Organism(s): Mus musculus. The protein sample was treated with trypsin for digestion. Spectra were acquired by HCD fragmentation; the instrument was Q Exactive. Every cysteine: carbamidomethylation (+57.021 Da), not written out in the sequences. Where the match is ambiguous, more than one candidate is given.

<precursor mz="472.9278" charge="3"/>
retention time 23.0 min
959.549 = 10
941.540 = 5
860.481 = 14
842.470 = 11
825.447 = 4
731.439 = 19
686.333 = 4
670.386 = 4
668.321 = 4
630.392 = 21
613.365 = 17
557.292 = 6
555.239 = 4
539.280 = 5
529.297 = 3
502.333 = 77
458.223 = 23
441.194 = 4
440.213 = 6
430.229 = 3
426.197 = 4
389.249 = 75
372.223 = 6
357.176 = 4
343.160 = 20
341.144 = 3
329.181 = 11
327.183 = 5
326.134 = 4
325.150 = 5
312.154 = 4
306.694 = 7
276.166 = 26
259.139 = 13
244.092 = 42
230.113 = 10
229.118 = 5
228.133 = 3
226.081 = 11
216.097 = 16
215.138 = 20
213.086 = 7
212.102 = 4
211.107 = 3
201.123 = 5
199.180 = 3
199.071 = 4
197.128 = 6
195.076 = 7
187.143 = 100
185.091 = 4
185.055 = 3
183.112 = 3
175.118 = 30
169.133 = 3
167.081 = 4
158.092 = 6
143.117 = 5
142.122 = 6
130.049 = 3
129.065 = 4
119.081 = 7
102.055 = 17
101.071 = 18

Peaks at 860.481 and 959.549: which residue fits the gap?
With a residue mass of 99.068, valine (V) matches the gap of 99.068.

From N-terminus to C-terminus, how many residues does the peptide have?
Residue count: 12.

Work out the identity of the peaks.
101.071 = Imm-Q | 102.055 = Imm-E | 158.092 = y1-NH3 | 175.118 = y1 | 187.143 = a2 | 197.128 = b2-H2O | 201.123 = internal EV-CO | 211.107 = internal EV-H2O | 212.102 = internal TQ-H2O | 215.138 = b2 | 216.097 = internal NE-CO | 226.081 = internal NE-H2O | 228.133 = internal IN | 229.118 = internal EV | 230.113 = internal TQ | 244.092 = internal NE | 259.139 = y2-NH3 | 276.166 = y2 | 306.694 = y5-H2O 2+ | 312.154 = b3-NH3 | 325.150 = internal NEV-H2O | 329.181 = b3 | 343.160 = internal NEV | 357.176 = internal INE | 372.223 = y3-NH3 | 389.249 = y3 | 430.229 = a4 | 440.213 = b4-H2O | 441.194 = b4-NH3 | 458.223 = b4 | 502.333 = y4 | 529.297 = a5 | 539.280 = b5-H2O | 557.292 = b5 | 613.365 = y5-NH3 | 630.392 = y5 | 668.321 = b6-H2O | 686.333 = b6 | 731.439 = y6 | 842.470 = y7-H2O | 860.481 = y7 | 941.540 = y8-H2O | 959.549 = y8

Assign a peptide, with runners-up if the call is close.
- TINEVETQILTR (99%)

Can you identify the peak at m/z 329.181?
That peak, m/z 329.181, is b3: the first 3 residues (TIN), charge 1+.

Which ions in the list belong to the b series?
b2, b3, b4, b5 and b6.

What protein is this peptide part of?
Alpha-actinin-2 (Actn2, Q9JI91), residues 734 to 745.